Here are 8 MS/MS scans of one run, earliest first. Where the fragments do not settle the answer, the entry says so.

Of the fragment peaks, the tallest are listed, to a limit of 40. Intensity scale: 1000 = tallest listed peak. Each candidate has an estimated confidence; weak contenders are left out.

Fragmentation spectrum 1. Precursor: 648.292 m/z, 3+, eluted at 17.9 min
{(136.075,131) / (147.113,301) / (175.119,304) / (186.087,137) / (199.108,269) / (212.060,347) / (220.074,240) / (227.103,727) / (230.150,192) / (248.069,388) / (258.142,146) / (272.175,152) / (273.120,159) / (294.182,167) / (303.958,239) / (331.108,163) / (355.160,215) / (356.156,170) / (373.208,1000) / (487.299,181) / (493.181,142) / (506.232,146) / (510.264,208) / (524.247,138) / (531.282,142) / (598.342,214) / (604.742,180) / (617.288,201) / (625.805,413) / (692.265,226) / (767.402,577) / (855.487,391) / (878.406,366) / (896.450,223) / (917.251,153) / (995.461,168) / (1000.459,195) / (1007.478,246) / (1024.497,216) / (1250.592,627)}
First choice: C(cam)STSGQAPEQEGSLHPEK selected as M+1 90%
Calculated mass: 1940.8534 Da
Matched intensity: 62%
Cleavages seen: 8 of 17
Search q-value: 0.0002
Observed mass: 1941.854 Da (M+1 peak)
Fragment matches: 147.11 = y1 | 373.21 = y3 | 510.26 = y4 | 767.40 = y7 | 896.45 = y8 | 1024.50 = y9 | 1250.59 = y11 | 625.81 = y11 2+ | 248.07 = b2 | 692.27 = b7 | 258.14 = y2-H2O | 1007.48 = y9-NH3 | 617.29 = y11-NH3 2+ | 331.11 = b3-H2O | 220.07 = a2 | 186.09 = int. GQ | 199.11 = int. PE-CO | 227.10 = int. PE | 273.12 = int. SGQ | 355.16 = int. PEQ

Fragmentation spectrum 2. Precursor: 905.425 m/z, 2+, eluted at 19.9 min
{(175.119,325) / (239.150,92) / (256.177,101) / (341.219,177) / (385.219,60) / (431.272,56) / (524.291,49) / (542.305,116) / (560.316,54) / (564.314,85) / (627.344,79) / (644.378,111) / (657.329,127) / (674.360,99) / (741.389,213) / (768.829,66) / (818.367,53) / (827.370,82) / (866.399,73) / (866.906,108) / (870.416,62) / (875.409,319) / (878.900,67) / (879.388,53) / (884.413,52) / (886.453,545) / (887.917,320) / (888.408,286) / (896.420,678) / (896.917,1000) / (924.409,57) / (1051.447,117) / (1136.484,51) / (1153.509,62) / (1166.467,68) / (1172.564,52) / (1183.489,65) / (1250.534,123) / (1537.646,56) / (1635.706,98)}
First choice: VRELENEVENEQKR, carrying a calcium ion in place of two protons (+37.947 Da) at an undetermined site 90%
Protein match: Myosin-4 (Myh4, Q5SX39)
Observed mass: 1808.835 Da
Fragment matches: 175.12 = y1 | 431.27 = y3 | 560.32 = y4 | 674.36 = y5 | 1183.49 = y9 | 256.18 = b2 | 385.22 = b3 | 627.34 = b5 | 741.39 = b6 | 870.42 = b7 | 1136.48 = b9 | 1250.53 = b10 | 1635.71 = b13 | 818.37 = b13 2+ | 542.31 = y4-H2O | 657.33 = y5-NH3 | 1051.45 = y8-H2O | 1166.47 = y9-NH3 | 1537.65 = y12-NH3 | 768.83 = y12-H2O 2+ | 239.15 = b2-NH3 | 896.42 = precursor-H2O 2+ | 896.92 = precursor-NH3 2+

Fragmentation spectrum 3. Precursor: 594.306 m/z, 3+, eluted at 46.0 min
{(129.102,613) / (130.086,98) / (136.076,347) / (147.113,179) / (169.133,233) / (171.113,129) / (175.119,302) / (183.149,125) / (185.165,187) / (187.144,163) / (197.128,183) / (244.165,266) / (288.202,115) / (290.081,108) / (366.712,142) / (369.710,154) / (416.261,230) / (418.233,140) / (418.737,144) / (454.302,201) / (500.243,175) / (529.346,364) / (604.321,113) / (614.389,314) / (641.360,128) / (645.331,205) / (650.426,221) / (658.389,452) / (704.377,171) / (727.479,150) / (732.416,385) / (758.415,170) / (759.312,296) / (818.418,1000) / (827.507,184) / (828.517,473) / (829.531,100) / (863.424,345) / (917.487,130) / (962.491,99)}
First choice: YSLKQDGAVC(cam)ELQIR selected as M+1 99%
Calculated mass: 1778.8985 Da
Matched intensity: 37%
Cleavages seen: 7 of 14
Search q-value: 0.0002
Protein match: Obscurin (Obscn, A2AAJ9)
Observed mass: 1779.896 Da (M+1 peak)
Fragment matches: 175.12 = y1 | 288.20 = y2 | 416.26 = y3 | 529.35 = y4 | 658.39 = y5 | 818.42 = y6 | 917.49 = y7 | 863.42 = b8 | 962.49 = b9 | 641.36 = y5-NH3 | 136.08 = imm. Y

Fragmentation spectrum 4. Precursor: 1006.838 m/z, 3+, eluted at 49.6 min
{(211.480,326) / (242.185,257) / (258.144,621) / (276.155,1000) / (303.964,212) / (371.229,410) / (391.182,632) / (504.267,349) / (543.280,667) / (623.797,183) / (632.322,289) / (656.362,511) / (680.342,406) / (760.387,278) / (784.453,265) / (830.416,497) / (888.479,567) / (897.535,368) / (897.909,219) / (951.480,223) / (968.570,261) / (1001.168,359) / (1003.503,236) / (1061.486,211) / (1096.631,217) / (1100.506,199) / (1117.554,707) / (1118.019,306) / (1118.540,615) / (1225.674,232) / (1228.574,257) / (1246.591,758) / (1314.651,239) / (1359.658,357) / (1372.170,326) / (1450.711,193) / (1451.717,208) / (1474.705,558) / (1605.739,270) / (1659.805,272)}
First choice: RKEITSHFQ(deam)TTLTDIQTQIEQQSER 30%; alternatively R(cit)KEITSHFQTTLTDIQTQIEQQSER 20%; alternatively anything else 50%
The site of the modification is ambiguous.
Observed mass: 3017.492 Da
Fragment matches, taking the likeliest candidate: 1118.54 = y9 | 1246.59 = y10 | 623.80 = y10 2+ | 1359.66 = y11 | 680.34 = y11 2+ | 1474.71 = y12 | 1659.81 = b14 | 830.42 = b14 2+ | 1314.65 = b22 2+ | 1100.51 = y9-H2O | 1228.57 = y10-H2O | 1001.17 = precursor-NH3 3+ | 371.23 = int. KEI

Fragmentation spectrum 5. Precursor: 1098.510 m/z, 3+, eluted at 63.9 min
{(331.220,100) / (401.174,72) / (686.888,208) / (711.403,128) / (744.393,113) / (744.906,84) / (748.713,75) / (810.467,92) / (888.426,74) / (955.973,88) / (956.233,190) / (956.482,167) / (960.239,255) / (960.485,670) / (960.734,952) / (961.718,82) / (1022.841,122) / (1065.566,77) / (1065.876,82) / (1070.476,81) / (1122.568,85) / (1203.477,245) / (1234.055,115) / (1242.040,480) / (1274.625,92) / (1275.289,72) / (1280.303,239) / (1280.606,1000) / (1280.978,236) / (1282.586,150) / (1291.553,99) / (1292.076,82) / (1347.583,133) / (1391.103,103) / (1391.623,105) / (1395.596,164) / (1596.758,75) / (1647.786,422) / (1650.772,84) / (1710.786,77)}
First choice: LVEGLAQVPQGHC(cam)EEHLDPLSIYC(cam)EQDR selected as M+1 30%; alternatively LVEGLAQVPQ(deam)GHC(cam)EEHLDPLSIYC(cam)EQDR 20%; alternatively anything else 50%
Either deamidation, or the instrument picked a heavier isotope.
Observed mass: 3292.508 Da (M+1 peak)
Fragment matches, taking the likeliest candidate: 1070.48 = y8 | 1280.61 = y10 | 1395.60 = y11 | 1242.04 = y20 2+ | 1291.55 = y21 2+ | 1391.10 = y23 2+ | 711.40 = b7 | 810.47 = b8 | 1647.79 = b15 | 401.17 = y3-NH3 | 1282.59 = y21-H2O 2+

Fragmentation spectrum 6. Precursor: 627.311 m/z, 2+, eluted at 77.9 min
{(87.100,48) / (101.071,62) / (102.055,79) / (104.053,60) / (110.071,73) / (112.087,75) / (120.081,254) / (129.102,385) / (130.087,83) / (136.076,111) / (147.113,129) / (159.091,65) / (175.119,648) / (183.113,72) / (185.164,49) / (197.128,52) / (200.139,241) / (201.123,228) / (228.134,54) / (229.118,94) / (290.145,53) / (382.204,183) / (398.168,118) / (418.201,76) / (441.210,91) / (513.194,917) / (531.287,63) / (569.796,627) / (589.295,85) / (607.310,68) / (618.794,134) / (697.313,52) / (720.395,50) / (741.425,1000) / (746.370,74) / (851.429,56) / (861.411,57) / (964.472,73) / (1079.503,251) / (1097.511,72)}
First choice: DLFDPIIQDR, carrying a sodium ion in place of a proton (+21.982 Da) at an undetermined site 90%
Protein match: Creatine kinase M-type (Ckm, P07310)
Observed mass: 1252.607 Da
Fragment matches: 175.12 = y1 | 290.15 = y2 | 418.20 = y3 | 531.29 = y4 | 741.43 = y6 | 569.80 = y9 2+ | 229.12 = b2 | 513.19 = b4 | 964.47 = b8 | 1079.50 = b9 | 861.41 = y7-NH3 | 201.12 = a2 | 618.79 = precursor-NH3 2+ | 398.17 = int. LFD(na) | 101.07 = imm. Q | 112.09 = imm. R-NH3 | 120.08 = imm. F

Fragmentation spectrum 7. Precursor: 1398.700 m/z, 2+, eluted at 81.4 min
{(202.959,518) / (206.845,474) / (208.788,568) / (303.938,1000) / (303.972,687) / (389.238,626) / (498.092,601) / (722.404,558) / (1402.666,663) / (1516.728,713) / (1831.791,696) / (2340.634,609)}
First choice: DSMVLTWTRPVDDGGAEIEGYILEK selected as M+2 60%; alternatively anything else 40%
Observed mass: 2795.385 Da (M+2 peak)
Fragment matches: 389.24 = y3 | 722.40 = y6 | 1516.73 = b13

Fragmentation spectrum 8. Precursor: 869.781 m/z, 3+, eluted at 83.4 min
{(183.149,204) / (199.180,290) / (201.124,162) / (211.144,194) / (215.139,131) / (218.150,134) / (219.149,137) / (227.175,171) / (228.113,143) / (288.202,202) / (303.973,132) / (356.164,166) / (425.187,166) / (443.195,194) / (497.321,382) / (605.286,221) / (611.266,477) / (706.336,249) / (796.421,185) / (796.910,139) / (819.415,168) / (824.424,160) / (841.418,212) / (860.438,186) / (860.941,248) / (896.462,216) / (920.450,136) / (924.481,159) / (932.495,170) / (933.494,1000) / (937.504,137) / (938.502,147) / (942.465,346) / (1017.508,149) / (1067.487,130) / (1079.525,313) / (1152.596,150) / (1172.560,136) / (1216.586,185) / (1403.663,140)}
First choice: C(pyrocam)VLSWLPPLDDGGAKIDHYIVQK 40%; alternatively anything else 60%
Observed mass: 2606.321 Da
Fragment matches: 933.49 = y17 2+ | 356.16 = b3 | 443.20 = b4 | 924.48 = y17-H2O 2+ | 425.19 = b4-H2O | 611.27 = b5-H2O

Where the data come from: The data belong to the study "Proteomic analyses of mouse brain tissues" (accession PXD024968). The sample under study is from Mus musculus. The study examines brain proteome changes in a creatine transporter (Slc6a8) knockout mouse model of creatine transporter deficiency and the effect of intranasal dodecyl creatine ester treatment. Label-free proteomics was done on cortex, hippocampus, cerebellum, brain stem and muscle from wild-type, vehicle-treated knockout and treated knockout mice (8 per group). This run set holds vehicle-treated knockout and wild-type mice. The peptides come from proteins digested with trypsin. Instrument: Q Exactive HF, HCD.